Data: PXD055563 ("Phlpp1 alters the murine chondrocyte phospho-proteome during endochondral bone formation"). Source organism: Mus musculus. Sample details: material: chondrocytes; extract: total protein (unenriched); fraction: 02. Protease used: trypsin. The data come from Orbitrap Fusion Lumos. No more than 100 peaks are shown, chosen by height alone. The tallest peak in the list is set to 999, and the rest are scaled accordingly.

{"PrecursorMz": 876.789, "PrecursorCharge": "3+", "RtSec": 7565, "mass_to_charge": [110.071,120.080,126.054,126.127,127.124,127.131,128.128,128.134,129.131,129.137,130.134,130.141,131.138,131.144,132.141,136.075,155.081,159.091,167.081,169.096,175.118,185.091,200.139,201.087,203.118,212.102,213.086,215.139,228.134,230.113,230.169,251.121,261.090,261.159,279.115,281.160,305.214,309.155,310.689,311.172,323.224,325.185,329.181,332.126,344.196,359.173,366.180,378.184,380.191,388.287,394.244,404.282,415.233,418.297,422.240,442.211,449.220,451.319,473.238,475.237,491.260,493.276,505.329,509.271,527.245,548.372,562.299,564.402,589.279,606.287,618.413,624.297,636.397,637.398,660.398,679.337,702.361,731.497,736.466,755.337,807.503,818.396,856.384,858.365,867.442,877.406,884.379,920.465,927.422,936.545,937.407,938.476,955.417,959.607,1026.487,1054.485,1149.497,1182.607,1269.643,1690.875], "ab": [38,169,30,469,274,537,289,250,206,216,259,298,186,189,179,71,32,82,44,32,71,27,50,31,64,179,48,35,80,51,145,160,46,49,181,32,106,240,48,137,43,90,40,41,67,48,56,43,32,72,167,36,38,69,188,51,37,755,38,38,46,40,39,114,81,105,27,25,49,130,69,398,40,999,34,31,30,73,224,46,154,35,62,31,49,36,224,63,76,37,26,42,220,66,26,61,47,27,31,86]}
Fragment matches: Imm-F at 120.080; tag reporter at 126.127; tag reporter at 127.124; tag reporter at 127.131; tag reporter at 128.128; tag reporter at 128.134; tag reporter at 129.131; tag reporter at 129.137; tag reporter at 130.134; tag reporter at 130.141; tag reporter at 131.138; tag reporter at 131.144; tag reporter at 132.141; Imm-W at 159.091; a2 at 251.121; b2 at 279.115; cleaved tag at 305.214; PPN internal at 309.155; y2-NH3^2 at 310.689; VQT-H2O internal at 311.172; PNI internal at 325.185; VQT internal at 329.181; MEA internal at 332.126; MVQ internal at 359.173; b3 at 378.184; APPN internal at 380.191; PPNI internal at 422.240; y1 at 451.319; PPNIS internal at 509.271; PNISD internal at 527.245; b5-H2O at 589.279; PPNISD internal at 624.297; y2 at 637.398; b6-H2O at 702.361; y3 at 736.466; y4 at 807.503; b7 at 867.442; b8-H2O at 920.465; y5 at 936.545; b8 at 938.476; y7 at 1182.607; y8 at 1269.643; y12 at 1690.875
Suggested sequence: FMVQTIFAPPNISDMEAVWK(tmtpro) (prob. 99%)
PTMs: a TMTpro tag on K20 | Elemental formula: C116[13C]7H187N25[15N]2O32S2 | Share of listed intensity explained: 70% | Cleavages seen: 11 of 19 | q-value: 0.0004 | Organism: Mus musculus | Neutral mass: 2627.345 Da | Residues the ladder does not order: F1-M2, Q4-F7, P9-I12, D14-M15